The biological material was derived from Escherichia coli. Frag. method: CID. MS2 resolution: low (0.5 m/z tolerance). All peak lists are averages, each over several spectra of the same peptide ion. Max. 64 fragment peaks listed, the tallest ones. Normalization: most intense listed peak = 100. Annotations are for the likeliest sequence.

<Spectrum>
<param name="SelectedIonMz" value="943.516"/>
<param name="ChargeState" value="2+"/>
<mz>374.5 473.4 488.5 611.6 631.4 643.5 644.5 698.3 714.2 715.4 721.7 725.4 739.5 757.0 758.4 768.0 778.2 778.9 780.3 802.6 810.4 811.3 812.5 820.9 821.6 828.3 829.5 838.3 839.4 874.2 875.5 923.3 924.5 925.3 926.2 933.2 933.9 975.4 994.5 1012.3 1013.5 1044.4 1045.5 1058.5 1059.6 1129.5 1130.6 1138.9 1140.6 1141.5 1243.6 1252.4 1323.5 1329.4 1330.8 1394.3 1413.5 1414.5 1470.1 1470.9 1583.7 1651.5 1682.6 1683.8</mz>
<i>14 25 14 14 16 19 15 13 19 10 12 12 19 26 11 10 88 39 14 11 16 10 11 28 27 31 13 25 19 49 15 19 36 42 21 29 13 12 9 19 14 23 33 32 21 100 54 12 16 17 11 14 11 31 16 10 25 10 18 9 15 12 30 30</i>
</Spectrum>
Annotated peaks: 473.4 y_10 2+ or y_5, 714.2 y_8, 757.0 b_7, 778.2 y_16 2+, 810.4 b_8-H2O, 821.6 y_17 2+, 828.3 b_8, 874.2 y_9, 923.3 b_9-H2O, 1012.3 b_10, 1058.5 y_11, 1059.6 y_11 iso1, 1129.5 y_12, 1130.6 y_12 iso1, 1243.6 b_12, 1329.4 y_14, 1413.5 b_14, 1414.5 b_14 iso1, 1583.7 b_16, 1682.6 b_17
Top candidate: MISPQSIAIAC[Carbamidomethyl]AAVGLVGK
Assignment confidence: very strong
Next best: n/a
Bonds covered: 11 of 18
Source protein: L-lactate permease (lldP, P33231)
Position in protein: 498-516
Organism: Escherichia coli
Order taken from the database: M1-I2, P4-Q5, S6-I7, I9-A10, A13-V14, G15-L16, G18-K19